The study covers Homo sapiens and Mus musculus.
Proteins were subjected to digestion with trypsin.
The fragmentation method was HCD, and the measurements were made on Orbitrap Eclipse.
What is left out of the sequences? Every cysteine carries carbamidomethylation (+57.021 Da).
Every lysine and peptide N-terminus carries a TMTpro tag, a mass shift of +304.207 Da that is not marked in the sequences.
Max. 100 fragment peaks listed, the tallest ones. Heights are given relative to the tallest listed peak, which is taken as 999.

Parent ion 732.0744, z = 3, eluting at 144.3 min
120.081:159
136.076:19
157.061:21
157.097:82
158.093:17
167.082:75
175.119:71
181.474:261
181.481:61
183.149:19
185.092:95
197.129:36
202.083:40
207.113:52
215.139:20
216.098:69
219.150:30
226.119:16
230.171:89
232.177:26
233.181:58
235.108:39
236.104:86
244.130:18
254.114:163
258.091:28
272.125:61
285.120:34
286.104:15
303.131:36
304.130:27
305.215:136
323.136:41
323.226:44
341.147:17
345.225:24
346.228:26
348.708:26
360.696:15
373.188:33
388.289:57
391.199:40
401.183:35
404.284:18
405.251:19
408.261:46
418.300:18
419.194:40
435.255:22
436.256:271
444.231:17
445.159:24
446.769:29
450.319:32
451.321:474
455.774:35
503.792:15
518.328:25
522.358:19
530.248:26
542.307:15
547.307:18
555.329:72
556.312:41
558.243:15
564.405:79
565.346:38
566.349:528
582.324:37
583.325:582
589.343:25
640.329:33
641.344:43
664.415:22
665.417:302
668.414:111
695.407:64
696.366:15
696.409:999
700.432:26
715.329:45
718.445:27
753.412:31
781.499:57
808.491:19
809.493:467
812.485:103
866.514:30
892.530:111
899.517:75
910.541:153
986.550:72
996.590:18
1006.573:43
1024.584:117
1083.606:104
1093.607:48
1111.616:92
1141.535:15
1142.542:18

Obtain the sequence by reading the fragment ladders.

At charge 3+, a precursor m/z of 732.0744 gives a neutral mass of 2193.201 Da.

The y ions, taken from the C-terminus, build up from water plus a proton (19.018):
y1 451.321: +432.303 = K(+304.21)
y2 566.349: +115.028 = D
y3 665.417: +99.068 = V
y4 812.485: +147.068 = F
y5 899.517: +87.032 = S
y6 986.550: +87.033 = S
y7 1083.606: +97.056 = P
From: last y ion; to: whole peptide (MH+); difference: 1110.60 = residues not identified by this step

Here is the b series, read from the N-terminus and starting from a proton (1.007):
b1 436.256: +435.249 = M with the terminal +304.21
b2 583.325: +147.069 = F
b3 696.409: +113.084 = L/I
b4 809.493: +113.084 = L/I
b5 910.541: +101.048 = T
b6 1024.584: +114.043 = N
b7 1111.616: +87.032 = S

For the matched peptide, MFLITNSPSSFVDK, the calculated mass is 2193.200 Da. The masses do not tell L from I, so that choice is not read from the ladders.

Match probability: 0.99
Interpreted peaks: 120.081 is Imm-F; 157.097 is internal SP-CO; 167.082 is internal SP-H2O; 185.092 is internal SP; 197.129 is internal IT-H2O; 202.083 is internal NS; 207.113 is internal SF-CO; 215.139 is internal IT; 216.098 is internal TN; 235.108 is internal SF; 254.114 is internal SPS-H2O; 272.125 is internal SPS; 285.120 is internal TNS-H2O; 303.131 is internal TNS; 305.215 is whole tag; 408.261 is a1; 419.194 is internal PSSF; 436.256 is b1; 451.321 is y1; 542.307 is y7^2; 555.329 is a2; 566.349 is y2; 583.325 is b2; 665.417 is y3; 668.414 is a3; 696.409 is b3; 781.499 is a4; 809.493 is b4; 812.485 is y4; 892.530 is b5-H2O; 899.517 is y5; 910.541 is b5; 986.550 is y6; 996.590 is a6; 1006.573 is b6-H2O; 1024.584 is b6; 1083.606 is y7; 1093.607 is b7-H2O; 1111.616 is b7